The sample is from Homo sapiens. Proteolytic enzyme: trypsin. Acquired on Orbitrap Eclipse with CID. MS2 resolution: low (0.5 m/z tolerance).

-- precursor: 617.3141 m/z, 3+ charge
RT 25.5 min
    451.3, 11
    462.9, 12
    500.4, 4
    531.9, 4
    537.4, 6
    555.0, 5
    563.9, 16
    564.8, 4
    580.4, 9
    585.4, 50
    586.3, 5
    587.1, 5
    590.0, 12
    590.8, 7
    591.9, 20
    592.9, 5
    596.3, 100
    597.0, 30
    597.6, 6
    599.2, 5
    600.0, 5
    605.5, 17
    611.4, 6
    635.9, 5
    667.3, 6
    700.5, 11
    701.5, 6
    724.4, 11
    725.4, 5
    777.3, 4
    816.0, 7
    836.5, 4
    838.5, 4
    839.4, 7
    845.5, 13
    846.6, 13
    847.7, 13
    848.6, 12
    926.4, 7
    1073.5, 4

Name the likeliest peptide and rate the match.
[TMTpro]-YHTAM[Oxidation]SDGSEK[TMTpro] (confident, 99%)

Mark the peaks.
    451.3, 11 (y1)
    462.9, 12 (b5^2)
    500.4, 4 (unknown)
    531.9, 4 (unknown)
    537.4, 6 (y7^2)
    555.0, 5 (unknown)
    563.9, 16 (b7^2 or y8-18^2)
    564.8, 4 (unknown)
    580.4, 9 (y2)
    585.4, 50 (unknown)
    586.3, 5 (unknown)
    587.1, 5 (unknown)
    590.0, 12 (unknown)
    590.8, 7 (unknown)
    591.9, 20 (unknown)
    592.9, 5 (unknown)
    596.3, 100 (unknown)
    597.0, 30 (unknown)
    597.6, 6 (unknown)
    599.2, 5 (unknown)
    600.0, 5 (unknown)
    605.5, 17 (unknown)
    611.4, 6 (unknown)
    635.9, 5 (b9^2)
    667.3, 6 (y3)
    700.5, 11 (b10^2)
    701.5, 6 (unknown)
    724.4, 11 (y4)
    725.4, 5 (y4 iso1)
    777.3, 4 (b4)
    816.0, 7 (unknown)
    836.5, 4 (unknown)
    838.5, 4 (unknown)
    839.4, 7 (y5)
    845.5, 13 (unknown)
    846.6, 13 (unknown)
    847.7, 13 (unknown)
    848.6, 12 (unknown)
    926.4, 7 (y6)
    1073.5, 4 (y7)

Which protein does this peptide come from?
Unconventional myosin-VIIa (MYO7A, Q13402), residues 1057 to 1067.